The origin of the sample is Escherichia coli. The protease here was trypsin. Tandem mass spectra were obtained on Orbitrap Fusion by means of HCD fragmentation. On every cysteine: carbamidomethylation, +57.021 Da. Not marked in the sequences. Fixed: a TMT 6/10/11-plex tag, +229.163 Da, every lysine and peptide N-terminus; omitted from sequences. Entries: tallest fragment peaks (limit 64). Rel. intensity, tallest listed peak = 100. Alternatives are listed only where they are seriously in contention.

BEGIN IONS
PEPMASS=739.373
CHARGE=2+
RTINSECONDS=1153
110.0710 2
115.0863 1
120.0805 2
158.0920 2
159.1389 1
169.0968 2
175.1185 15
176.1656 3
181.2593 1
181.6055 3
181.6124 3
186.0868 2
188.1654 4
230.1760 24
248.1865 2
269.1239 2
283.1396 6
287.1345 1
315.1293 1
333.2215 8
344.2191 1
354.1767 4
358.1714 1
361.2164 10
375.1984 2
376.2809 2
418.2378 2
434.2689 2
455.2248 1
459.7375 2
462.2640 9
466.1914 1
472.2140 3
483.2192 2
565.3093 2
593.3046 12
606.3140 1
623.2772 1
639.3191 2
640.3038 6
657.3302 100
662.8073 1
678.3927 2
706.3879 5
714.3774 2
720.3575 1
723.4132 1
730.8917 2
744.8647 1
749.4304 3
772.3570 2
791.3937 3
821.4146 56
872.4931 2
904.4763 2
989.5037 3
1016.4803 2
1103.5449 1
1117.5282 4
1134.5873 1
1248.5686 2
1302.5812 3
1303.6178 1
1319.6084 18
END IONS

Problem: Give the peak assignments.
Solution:
175.1185	y1+ +R
375.1984	y3+ +AE
657.3302	y6+ +PAN
772.3570	y7+ +D
1016.4803	y9+ +ML
1117.5282	y10+ +T
361.2164	b1+ +M
462.2640	b2+ +T
593.3046	b3+ +M
706.3879	b4+ +L
821.4146	b5+ +D
989.5037	b7+ +PA
1103.5449	b8+ +N
1303.6178	b10+ +AE
158.0920	y1-NH3+
287.1345	y2-NH3+
358.1714	y3-NH3+
472.2140	y4-NH3+
639.3191	y6-H2O+
640.3038	y6-NH3+
333.2215	a1+
434.2689	a2+
565.3093	a3+
678.3927	a4+
169.0968	int PA
186.0868	int AN
283.1396	int PAN
315.1293	int NAE
354.1767	int PANA
483.2192	int PANAE

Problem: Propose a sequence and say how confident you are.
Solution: {"MTMLDPANAER": 0.99}